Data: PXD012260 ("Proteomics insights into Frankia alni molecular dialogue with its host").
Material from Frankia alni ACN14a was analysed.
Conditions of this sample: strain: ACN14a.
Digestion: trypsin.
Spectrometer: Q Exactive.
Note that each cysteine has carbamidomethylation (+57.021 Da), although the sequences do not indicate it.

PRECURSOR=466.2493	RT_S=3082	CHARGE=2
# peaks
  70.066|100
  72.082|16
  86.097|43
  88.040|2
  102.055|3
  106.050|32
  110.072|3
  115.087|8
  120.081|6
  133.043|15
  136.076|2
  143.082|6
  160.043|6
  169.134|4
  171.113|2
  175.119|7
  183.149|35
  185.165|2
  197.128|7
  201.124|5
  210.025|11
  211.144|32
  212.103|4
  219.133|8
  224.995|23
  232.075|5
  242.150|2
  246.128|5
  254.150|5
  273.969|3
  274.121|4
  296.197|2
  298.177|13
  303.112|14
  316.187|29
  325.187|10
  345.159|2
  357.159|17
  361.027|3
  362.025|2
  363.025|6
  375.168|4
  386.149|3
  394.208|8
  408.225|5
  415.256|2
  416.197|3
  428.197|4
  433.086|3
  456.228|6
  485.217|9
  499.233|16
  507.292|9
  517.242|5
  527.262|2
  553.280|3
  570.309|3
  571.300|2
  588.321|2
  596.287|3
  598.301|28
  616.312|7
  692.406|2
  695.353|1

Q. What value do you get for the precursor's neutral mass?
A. The m/z less the proton mass (1.00728), all multiplied by 2, is 930.484 Da.

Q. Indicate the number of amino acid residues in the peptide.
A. Peptide length = 9 residues.

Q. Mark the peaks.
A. {"106.050": "y1 +S", "219.133": "y2 +L", "316.187": "y3 +P", "415.256": "y4 +V", "143.082": "b2 +AA", "303.112": "b3 +C", "416.197": "b4 +L", "517.242": "b5 +T", "616.312": "b6 +V", "88.040": "y1-H2O", "201.124": "y2-H2O", "298.177": "y3-H2O", "499.233": "b5-H2O", "598.301": "b6-H2O", "695.353": "b7-H2O", "115.087": "a2", "588.321": "a6", "169.134": "internal-VP-CO", "183.149": "internal-PL-CO", "197.128": "internal-VP", "211.144": "internal-PL", "232.075": "internal-AC", "246.128": "internal-CL-CO", "274.121": "internal-CL", "345.159": "internal-ACL", "357.159": "internal-CLT-H2O", "375.168": "internal-CLT", "70.066": "imm(P)", "72.082": "imm(V)", "86.097": "imm(L/I)", "133.043": "imm(C(cam))"}

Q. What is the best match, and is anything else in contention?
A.
#1 AACLTVPLS (99%)

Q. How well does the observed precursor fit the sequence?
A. With a calculated m/z of 466.2495, the error comes to -0.4 ppm.

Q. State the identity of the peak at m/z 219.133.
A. The identity of the m/z 219.133 peak is y2: the last 2 residues (LS), charge 1+.